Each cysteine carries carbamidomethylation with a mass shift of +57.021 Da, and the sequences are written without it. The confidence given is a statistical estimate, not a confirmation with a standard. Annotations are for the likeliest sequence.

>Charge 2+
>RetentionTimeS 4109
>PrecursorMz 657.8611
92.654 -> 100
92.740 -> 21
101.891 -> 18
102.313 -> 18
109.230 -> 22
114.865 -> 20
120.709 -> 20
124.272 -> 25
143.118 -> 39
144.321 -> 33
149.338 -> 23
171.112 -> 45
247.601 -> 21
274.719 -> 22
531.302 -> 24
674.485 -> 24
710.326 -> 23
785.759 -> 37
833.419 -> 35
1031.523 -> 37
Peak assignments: 833.419 -> y8, 1031.523 -> y10 +PT, 171.112 -> b2 +AV, 143.118 -> a2
Ranking:
1. AVLPTPGNTAAFR, 90%
Mods: none | Molecular formula: C59H95N17O17 | Monoisotopic mass: 1313.7092 Da | Intensity explained: 26% | Bonds covered: 3 of 12 | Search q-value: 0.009 | Protein match: Conserved oligomeric Golgi complex subunit 5 (COG5, A0A671VD51) | Precursor neutral mass: 1313.708 Da | Stretches of unproven order: A1-V2, P4-T5, P6-R13

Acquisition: Species: Sparus aurata. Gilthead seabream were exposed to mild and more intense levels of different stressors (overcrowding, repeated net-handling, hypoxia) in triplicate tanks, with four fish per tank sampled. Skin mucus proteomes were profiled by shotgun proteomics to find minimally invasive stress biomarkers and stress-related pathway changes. Recorded for this sample: material: skin mucus; treatment: hypoxia. For digestion, trypsin was used. Instrument: Q Exactive.